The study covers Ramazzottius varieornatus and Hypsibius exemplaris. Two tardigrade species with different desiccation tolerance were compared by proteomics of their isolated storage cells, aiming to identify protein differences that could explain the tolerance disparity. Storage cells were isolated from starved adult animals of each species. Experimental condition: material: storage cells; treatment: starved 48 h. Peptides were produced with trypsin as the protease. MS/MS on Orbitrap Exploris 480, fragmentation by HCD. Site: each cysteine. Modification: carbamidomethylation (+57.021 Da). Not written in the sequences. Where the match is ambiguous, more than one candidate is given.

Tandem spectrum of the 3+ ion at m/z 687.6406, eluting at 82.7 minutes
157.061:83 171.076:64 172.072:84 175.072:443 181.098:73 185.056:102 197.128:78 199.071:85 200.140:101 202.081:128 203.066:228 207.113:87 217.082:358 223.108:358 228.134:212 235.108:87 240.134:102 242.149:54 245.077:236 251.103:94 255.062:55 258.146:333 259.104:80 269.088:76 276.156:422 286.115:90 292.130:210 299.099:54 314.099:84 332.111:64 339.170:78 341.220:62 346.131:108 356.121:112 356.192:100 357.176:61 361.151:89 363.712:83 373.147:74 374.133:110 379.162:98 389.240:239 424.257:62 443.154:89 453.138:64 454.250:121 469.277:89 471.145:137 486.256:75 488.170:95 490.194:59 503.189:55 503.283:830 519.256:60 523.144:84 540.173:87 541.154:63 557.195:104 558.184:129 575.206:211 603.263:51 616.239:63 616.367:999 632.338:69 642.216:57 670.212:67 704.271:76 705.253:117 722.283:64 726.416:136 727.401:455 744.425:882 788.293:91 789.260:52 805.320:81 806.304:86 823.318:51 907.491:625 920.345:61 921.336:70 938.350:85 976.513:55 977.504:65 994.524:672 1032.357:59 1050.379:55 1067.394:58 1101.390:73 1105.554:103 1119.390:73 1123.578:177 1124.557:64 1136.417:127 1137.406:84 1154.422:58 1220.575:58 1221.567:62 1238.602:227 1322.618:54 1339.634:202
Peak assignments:
y2+	276.156
y3+	389.240
y4+	503.283
y5+	616.367
y6+	744.425
y7+	907.491
y7++	454.250
y8+	994.524
y9+	1123.578
y10+	1238.602
y11+	1339.634
b2+	203.066
b4+	374.133
b5+	488.170
b6+	575.206
b7+	722.283
b8+	823.318
b9+	938.350
b10+	1067.394
b11+	1154.422
y2-H2O+	258.146
y4-NH3+	486.256
y6-H2O+	726.416
y6-NH3+	727.401
y6-H2O++	363.712
y8-H2O+	976.513
y8-NH3+	977.504
y9-H2O+	1105.554
y10-H2O+	1220.575
y10-NH3+	1221.567
y11-NH3+	1322.618
b2-H2O+	185.056
b3-H2O+	299.099
b4-H2O+	356.121
b5-NH3+	471.145
b6-H2O+	557.195
b6-NH3+	558.184
b7-H2O+	704.271
b7-NH3+	705.253
b8-H2O+	805.320
b8-NH3+	806.304
b9-H2O+	920.345
b11-H2O+	1136.417
b11-NH3+	1137.406
a2+	175.072
int(NG)	172.072
int(TD-H2O)	199.071
int(IN-CO)	200.140
int(SN)	202.081
int(SF-CO)	207.113
int(TD)	217.082
int(SY-CO)	223.108
int(IN)	228.134
int(SF)	235.108
int(QI)	242.149
int(DE)	245.077
int(SY)	251.103
int(SNG)	259.104
int(NGN)	286.115
int(YQ)	292.130
int(DES-H2O)	314.099
int(DES)	332.111
int(NIE-H2O)	339.170
int(INI)	341.220
int(QIN)	356.192
int(NIE)	357.176
int(SYQ-H2O)	361.151
int(SNGN)	373.147
int(SYQ)	379.162
int(QINI)	469.277
int(YQIN)	519.256
Rank 1: DSNGNSFTDESYQINIEK (confidence 0.99)
Modifications: none
Chemical formula: C86H129N23O36
Error: +1.4 ppm
Share of listed intensity explained: 86%
From protein: TEP1-F (RvY_13322, A0A1D1VMF5)
Protein's organism: Ramazzottius varieornatus
Measured neutral mass: 2059.900 Da